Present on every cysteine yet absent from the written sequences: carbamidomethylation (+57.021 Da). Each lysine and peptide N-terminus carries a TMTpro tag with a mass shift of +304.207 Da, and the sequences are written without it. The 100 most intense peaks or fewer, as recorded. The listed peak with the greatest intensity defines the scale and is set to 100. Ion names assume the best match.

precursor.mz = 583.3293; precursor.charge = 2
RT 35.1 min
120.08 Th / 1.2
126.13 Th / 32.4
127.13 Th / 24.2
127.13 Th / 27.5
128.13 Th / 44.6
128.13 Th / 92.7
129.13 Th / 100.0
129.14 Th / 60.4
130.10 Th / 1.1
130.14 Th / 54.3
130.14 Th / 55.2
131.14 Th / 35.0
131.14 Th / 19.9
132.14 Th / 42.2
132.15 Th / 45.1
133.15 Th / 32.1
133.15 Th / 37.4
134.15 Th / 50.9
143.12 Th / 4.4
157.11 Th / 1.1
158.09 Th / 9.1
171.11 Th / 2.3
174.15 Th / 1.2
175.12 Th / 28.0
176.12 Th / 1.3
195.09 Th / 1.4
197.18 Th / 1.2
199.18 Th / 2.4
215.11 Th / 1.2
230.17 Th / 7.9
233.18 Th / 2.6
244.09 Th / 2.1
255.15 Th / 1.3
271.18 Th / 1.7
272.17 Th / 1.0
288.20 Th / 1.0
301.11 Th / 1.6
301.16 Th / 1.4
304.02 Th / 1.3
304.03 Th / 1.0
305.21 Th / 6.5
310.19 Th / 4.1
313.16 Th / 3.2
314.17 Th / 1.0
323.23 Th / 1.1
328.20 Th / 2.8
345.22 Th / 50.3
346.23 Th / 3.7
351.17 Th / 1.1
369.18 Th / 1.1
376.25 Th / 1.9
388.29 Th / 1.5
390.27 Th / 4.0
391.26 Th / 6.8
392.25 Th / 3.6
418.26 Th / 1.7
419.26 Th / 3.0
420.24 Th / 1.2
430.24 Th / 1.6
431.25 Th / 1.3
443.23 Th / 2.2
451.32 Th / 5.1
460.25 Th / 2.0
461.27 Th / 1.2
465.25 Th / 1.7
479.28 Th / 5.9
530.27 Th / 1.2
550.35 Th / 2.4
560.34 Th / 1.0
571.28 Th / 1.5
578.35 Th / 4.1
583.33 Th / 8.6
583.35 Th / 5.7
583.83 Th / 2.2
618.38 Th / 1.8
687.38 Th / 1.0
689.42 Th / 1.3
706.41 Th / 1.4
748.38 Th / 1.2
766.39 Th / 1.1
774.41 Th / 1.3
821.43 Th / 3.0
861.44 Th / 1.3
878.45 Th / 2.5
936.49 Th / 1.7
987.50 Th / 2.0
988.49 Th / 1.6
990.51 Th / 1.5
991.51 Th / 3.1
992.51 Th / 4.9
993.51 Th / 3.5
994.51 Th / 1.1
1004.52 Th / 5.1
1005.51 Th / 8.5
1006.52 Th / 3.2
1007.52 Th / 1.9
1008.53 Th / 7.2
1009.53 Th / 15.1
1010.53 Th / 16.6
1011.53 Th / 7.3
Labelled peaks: [(126.13, "reporter"), (127.13, "reporter"), (127.13, "reporter"), (128.13, "reporter"), (128.13, "reporter"), (129.13, "reporter"), (129.14, "reporter"), (130.14, "reporter"), (130.14, "reporter"), (131.14, "reporter"), (131.14, "reporter"), (132.14, "reporter"), (132.15, "reporter"), (133.15, "reporter"), (133.15, "reporter"), (134.15, "reporter"), (143.12, "int(GL-CO)"), (157.11, "y1-H2O"), (158.09, "y1-NH3"), (171.11, "int(GL)"), (175.12, "y1"), (176.12, "y1 isotope"), (244.09, "int(QD)"), (271.18, "y2-NH3"), (288.20, "y2"), (301.11, "int(QDG)"), (305.21, "tag ion"), (328.20, "y3-NH3"), (345.22, "y3"), (346.23, "y3 isotope"), (392.25, "b1"), (443.23, "y4-NH3"), (460.25, "y4"), (461.27, "b2-H2O"), (479.28, "b2"), (550.35, "a3"), (560.34, "b3-H2O"), (571.28, "y5-NH3"), (578.35, "b3"), (583.33, "precursor^2+"), (583.83, "precursor^2+ isotope"), (687.38, "y6"), (706.41, "b4"), (774.41, "y7"), (821.43, "b5"), (878.45, "b6")]
Putative IDs:
- SSVQDGLR, probability 0.99
Formula: C42[13C]7H85N13[15N]2O17; Error: +1.5 ppm; Share of listed intensity explained: 85%; Bonds covered: 7 of 7; Source protein: Aminomethyltransferase (Amt, Q5XI85); Residues: 27-34; Species: Rattus norvegicus; Precursor neutral mass: 1164.644 Da; Termini: one end was not made by the enzyme; Stretches of unproven order: none

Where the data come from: The sample comes from Rattus norvegicus. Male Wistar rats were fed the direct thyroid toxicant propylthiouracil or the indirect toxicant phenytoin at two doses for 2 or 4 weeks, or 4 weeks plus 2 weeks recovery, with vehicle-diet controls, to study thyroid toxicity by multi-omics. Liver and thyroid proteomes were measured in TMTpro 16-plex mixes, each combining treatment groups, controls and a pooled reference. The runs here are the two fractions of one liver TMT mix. Sample details: strain: Wistar (RjHan:WI), male; material: liver; fraction: 1. Protease: trypsin. These are HCD spectra acquired on Q Exactive HF.